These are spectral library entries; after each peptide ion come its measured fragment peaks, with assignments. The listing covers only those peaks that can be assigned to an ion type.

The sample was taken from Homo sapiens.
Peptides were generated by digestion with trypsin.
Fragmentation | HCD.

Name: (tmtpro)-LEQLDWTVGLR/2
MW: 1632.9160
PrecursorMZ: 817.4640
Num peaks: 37
112.087 3 immonium R-NH3
143.118 3 internal-GL-CO
158.092 7 y1-NH3
159.091 12 immonium W
171.113 3 internal-GL
175.119 28 y1
201.123 2 internal-TV
258.109 2 internal-EQ
271.177 2 y2-NH3
305.216 12 whole tag
328.198 6 y3-NH3
345.225 6 y3
357.178 3 internal-QLD
390.305 10 a1
418.299 22 b1
427.265 4 y4-NH3
444.292 5 y4
545.341 5 y5
547.341 10 b2
675.399 10 b3
713.409 3 y6-H2O
714.396 4 y6-NH3
731.418 100 y6
760.490 6 a4
788.484 6 b4
808.463 3 prec-H2O 2+
829.422 3 y7-NH3
846.446 8 y7
903.511 29 b5
959.530 6 y8
1069.575 2 y9-H2O
1070.555 2 y9-NH3
1087.588 11 y9
1172.628 4 b7-H2O
1190.637 4 b7
1198.618 2 y10-H2O
1216.628 13 y10
Match confidence: high, 99%

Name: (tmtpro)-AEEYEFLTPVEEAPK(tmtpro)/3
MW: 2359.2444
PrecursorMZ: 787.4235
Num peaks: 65
120.081 56 immonium F
136.075 16 immonium Y
169.133 32 internal-PV-CO
171.113 2 internal-TP-CO
187.144 1 internal-LT-CO
197.128 20 internal-PV
199.107 2 internal-TP
201.123 1 internal-VE-CO
215.139 5 internal-LT
229.118 3 internal-VE
231.097 1 internal-EE-CO
233.164 2 internal-FL-CO
241.082 2 internal-EE-H2O
259.092 6 internal-EE
261.159 2 internal-FL
274.691 9 y2 2+
277.118 1 internal-EF
280.165 1 internal-TPV-H2O
293.113 4 internal-EY
298.176 3 internal-TPV
305.216 5 whole tag
312.119 3 internal-EEA-H2O
326.171 16 internal-PVE
330.129 5 internal-EEA
344.198 2 internal-FLT-H2O
348.260 1 a1
358.161 2 internal-VEE
362.207 3 internal-FLT
376.254 7 b1
427.217 4 internal-TPVE
451.322 15 y1
455.213 13 internal-PVEE
505.296 8 b2
526.250 5 internal-PVEEA
530.364 1 y2-H2O
537.312 1 y7 2+
537.814 1 y7 2+ iso1
548.374 100 y2
606.342 3 a3
619.411 17 y3
634.338 30 b3
730.444 3 y4-H2O
748.454 8 y4
769.406 4 a4
779.392 1 b4-H2O
797.401 23 b4
859.486 3 y5-H2O
877.496 9 y5
898.448 6 a5
908.435 1 b5-H2O
926.444 68 b5
976.563 2 y6
1045.517 6 a6
1055.495 1 b6-H2O
1056.499 1 b6-H2O iso1
1073.510 30 b6
1073.623 5 y7
1158.603 2 a7
1159.601 2 a7 iso1
1186.595 10 b7
1187.598 13 b7 iso1
1269.632 5 b8-H2O
1270.638 7 b8-H2O iso1
1287.643 5 b8
1288.646 7 b8 iso1
Match confidence: high, 99%

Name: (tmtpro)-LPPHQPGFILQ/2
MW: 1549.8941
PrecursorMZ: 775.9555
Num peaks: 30
110.071 34 immonium H
120.081 15 immonium F
147.076 16 y1
260.160 9 y2
302.150 45 internal-PGF
305.215 20 whole tag
318.181 3 internal-GFI
332.171 8 internal-PPH
363.177 4 internal-PHQ
390.304 22 a1
415.234 25 internal-PGFI
418.300 100 b1
439.265 65 b5 2+
460.230 37 internal-PPHQ
507.791 2 b7-NH3 2+
515.352 11 b2
516.302 18 b7 2+
528.317 11 internal-PGFIL
581.321 5 b8-NH3 2+
584.412 2 a3
589.836 16 b8 2+
614.301 2 internal-PPHQPG
646.377 5 b9 2+
674.385 15 y6
721.468 7 a4
749.463 28 b4
849.527 8 a5
877.522 20 b5
939.496 3 y8
1133.607 8 y10
Match confidence: high, 99%

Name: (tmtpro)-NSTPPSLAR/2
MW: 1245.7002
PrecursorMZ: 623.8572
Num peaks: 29
112.087 8 immonium R-NH3
158.092 17 y1-NH3
175.119 100 y1
229.129 13 y2-NH3
246.155 8 y2
264.134 15 internal-PPS-H2O
282.145 25 internal-PPS
305.216 14 whole tag
359.239 11 y3
391.264 5 a1
395.229 18 internal-PPSL
419.259 27 b1
466.265 23 internal-PPSLA
478.296 7 a2
506.289 32 b2
526.296 5 y5-NH3
543.324 14 y5
579.344 14 a3
589.326 26 b3-H2O
607.338 92 b3
614.854 18 prec-H2O 2+
615.349 21 prec-NH3 2+
640.376 93 y6
724.399 6 y7-NH3
741.423 21 y7
828.457 31 y8
870.463 11 b6-H2O
888.476 19 b6
1001.556 7 b7
Match confidence: high, 99%

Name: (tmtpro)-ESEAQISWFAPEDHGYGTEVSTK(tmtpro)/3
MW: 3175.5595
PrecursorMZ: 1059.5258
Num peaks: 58
110.071 39 immonium H
120.081 15 immonium F
159.091 66 immonium W
195.087 9 internal-HG
200.103 8 internal-AQ
225.098 7 internal-DH-CO
253.093 6 internal-DH
274.118 11 internal-SW
305.216 11 whole tag
342.129 16 internal-PED
406.263 5 a1
413.166 5 internal-APED
416.178 4 internal-SEAQ
421.186 5 internal-SWF
434.258 30 b1
451.321 27 y1
479.188 11 internal-PEDH
521.290 12 b2
536.208 12 internal-PEDHG
552.368 24 y2
622.337 6 a3
639.400 57 y3
650.332 45 b3
691.864 10 y10 2+
692.367 13 y10 2+ iso1
699.271 9 internal-PEDHGY
721.369 45 b4
738.468 23 y4
821.433 13 a5
849.427 100 b5
853.920 6 y13-NH3 2+
862.426 19 y13 2+
862.927 31 y13 2+ iso1
867.513 13 y5
897.944 5 y14 2+
934.517 7 a6
962.511 54 b6
968.557 10 y6
1025.580 33 y7
1031.533 36 b7-H2O
1049.543 49 b7
1188.642 12 y8
1189.645 16 y8 iso1
1207.634 9 a8
1208.634 9 a8 iso1
1217.612 14 b8-H2O
1218.613 17 b8-H2O iso1
1235.622 10 b8
1236.626 10 b8 iso1
1245.665 29 y9
1246.667 32 y9 iso1
1354.696 5 a9
1355.698 5 a9 iso1
1382.700 21 b9
1383.704 30 b9 iso1
1453.727 14 b10
1454.729 22 b10 iso1
1723.846 9 y13
Match confidence: high, 99%

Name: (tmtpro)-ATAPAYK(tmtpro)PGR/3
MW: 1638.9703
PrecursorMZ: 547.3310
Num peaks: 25
112.087 7 immonium R-NH3
136.075 15 immonium Y
158.092 7 y1-NH3
175.119 32 y1
215.114 6 y2-NH3
305.215 37 whole tag
312.166 22 y3-NH3
329.193 43 y3
348.256 7 a1
376.253 20 b1
477.299 23 b2
530.325 7 b3-H2O
582.345 11 y8 2+
632.869 13 y9 2+
656.400 26 b7 2+
716.426 19 b5
761.496 9 y4
764.465 14 internal-PAYK(tmtpro)
879.486 10 b6
924.559 7 y5
995.594 11 y6
1075.621 11 y7-NH3
1092.647 100 y7
1163.687 21 y8
1264.729 24 y9
Match confidence: high, 99%